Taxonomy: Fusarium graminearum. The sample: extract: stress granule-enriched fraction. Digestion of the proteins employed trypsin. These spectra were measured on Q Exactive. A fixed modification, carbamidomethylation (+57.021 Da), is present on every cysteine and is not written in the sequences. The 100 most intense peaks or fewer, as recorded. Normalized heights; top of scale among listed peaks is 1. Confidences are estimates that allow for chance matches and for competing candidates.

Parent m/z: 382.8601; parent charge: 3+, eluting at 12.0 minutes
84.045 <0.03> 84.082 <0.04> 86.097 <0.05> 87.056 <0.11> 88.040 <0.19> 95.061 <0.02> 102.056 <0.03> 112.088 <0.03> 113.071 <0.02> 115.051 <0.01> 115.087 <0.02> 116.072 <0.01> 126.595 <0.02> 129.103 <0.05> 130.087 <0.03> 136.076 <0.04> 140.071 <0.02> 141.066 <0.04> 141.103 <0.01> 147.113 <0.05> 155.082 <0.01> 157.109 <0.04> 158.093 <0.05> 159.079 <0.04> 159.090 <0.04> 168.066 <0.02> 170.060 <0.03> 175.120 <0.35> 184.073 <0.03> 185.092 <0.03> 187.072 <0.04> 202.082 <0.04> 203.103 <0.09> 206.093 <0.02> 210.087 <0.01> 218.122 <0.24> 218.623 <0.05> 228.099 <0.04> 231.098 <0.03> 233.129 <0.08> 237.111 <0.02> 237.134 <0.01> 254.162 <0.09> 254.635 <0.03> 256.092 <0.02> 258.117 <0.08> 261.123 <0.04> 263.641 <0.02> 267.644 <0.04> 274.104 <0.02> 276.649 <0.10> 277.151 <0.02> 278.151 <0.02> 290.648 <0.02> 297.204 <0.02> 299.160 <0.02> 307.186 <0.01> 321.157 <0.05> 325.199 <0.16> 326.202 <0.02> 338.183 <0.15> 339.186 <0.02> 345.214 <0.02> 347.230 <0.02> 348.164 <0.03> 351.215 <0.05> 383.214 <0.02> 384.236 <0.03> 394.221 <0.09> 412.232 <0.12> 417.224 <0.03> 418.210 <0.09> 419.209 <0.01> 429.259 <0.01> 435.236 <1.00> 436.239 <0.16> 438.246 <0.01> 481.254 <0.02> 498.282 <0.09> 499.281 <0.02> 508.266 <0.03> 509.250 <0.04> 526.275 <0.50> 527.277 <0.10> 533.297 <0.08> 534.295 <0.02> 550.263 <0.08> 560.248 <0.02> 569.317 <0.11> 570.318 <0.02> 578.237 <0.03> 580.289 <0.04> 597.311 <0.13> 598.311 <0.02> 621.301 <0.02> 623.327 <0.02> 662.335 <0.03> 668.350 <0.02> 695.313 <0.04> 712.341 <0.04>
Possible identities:
1. RPASNADPYR | near certain, 99%
Monoisotopic mass: 1145.5578 Da
Matched intensity: 76%
Stretches of unproven order: R1-P2
Fragment assignments:
435.236: y(3)
526.275: b(5)
175.120: y(1)
218.122: y(3)^2
88.040: D immonium
436.239: y(3) M+1
325.199: b(3)
338.183: y(2)
597.311: b(6)
412.232: b(4)
569.317: a(6)
87.056: N immonium
527.277: b(5) M+1
418.210: y(3)-NH3
498.282: a(5)
394.221: b(4)-H2O
254.162: b(2)
550.263: y(4)
233.129: int. PY-CO
321.157: y(2)-NH3
158.093: y(1)-NH3
218.623: y(3)^2 M+1
157.109: y(1)-H2O
695.313: b(7)-NH3
580.289: b(6)-NH3
136.076: Y immonium
712.341: b(7)
202.082: int. SN
187.072: int. AD
261.123: int. PY
509.250: b(5)-NH3
417.224: y(3)-H2O
384.236: a(4)
254.635: b(5)-H2O^2
112.088: R-NH3 immonium
508.266: b(5)-H2O
348.164: b(7)-NH3^2
184.073: int. SN-H2O
621.301: y(5)
598.311: b(6) M+1
299.160: b(6)^2
570.318: a(6) M+1
297.204: a(3)
263.641: b(5)^2
339.186: y(2) M+1
290.648: b(6)-NH3^2
326.202: b(3) M+1
499.281: a(5) M+1
307.186: b(3)-H2O
237.134: b(2)-NH3